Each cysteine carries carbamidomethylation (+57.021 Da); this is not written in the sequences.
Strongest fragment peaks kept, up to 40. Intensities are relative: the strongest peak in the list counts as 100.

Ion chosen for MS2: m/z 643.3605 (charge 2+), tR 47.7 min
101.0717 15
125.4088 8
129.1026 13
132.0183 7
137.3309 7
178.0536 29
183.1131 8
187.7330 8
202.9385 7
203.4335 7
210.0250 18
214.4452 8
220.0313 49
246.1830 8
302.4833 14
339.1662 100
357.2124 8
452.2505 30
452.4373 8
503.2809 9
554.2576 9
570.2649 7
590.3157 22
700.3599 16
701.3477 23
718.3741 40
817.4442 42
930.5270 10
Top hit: GLAKDTNPTAAVK - 60%
Measured neutral mass: 1284.706 Da
Assigned peaks:
y1-H2O: 129.10
y2: 246.18
b7: 700.36

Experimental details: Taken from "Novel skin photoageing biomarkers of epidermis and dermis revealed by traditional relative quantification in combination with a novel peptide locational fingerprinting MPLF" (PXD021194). The origin of the sample is Homo sapiens. The protein sample was treated with trypsin for digestion. MS/MS acquired on Q Exactive.